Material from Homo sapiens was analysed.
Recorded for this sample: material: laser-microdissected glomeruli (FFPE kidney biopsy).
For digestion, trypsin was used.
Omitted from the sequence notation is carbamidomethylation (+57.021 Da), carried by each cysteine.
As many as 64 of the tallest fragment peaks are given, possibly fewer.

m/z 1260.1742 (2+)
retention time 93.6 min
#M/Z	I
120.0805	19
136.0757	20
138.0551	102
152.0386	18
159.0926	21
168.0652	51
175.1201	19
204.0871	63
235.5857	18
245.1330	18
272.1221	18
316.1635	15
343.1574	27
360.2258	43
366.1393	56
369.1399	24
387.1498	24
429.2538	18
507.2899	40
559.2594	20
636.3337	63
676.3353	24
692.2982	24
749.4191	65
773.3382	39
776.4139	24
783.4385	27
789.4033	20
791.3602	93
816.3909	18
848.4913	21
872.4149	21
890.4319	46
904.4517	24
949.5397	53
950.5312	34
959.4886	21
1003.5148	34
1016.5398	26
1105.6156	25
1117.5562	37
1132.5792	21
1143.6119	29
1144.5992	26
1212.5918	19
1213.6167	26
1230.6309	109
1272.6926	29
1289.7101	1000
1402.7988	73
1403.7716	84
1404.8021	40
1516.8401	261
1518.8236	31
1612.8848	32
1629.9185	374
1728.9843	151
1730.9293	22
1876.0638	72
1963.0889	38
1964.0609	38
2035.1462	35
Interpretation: VDDGVASFVLNLPSGVTVLEFNVK
Match confidence: 99%
Formula: C115H183N27O36
Calculated mass: 2518.3319 Da
Mass error: +0.8 ppm
Intensity explained: 74%
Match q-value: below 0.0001
Species: Homo sapiens
Order not fixed by the main ion series: V1-G4, V5-A6, P13-S14, G15-V16, N22-K24
Peaks accounted for: [(120.0805, "imm F"), (272.1221, "int(DGV)"), (360.2258, "y3"), (369.1399, "b4-H2O"), (387.1498, "b4"), (507.2899, "y4"), (636.3337, "y5"), (749.4191, "y6"), (773.3382, "b8-H2O"), (791.3602, "b8"), (848.4913, "y7"), (872.4149, "b9-H2O"), (890.4319, "b9"), (949.5397, "y8"), (1003.5148, "b10"), (1105.6156, "y10"), (1117.5562, "b11"), (1144.5992, "y22-NH3++"), (1213.6167, "b12-NH3"), (1230.6309, "b12"), (1272.6926, "y12-NH3"), (1289.7101, "y12"), (1402.7988, "y13"), (1516.8401, "y14"), (1612.8848, "y15-NH3"), (1629.9185, "y15"), (1728.9843, "y16"), (1876.0638, "y17"), (1963.0889, "y18")]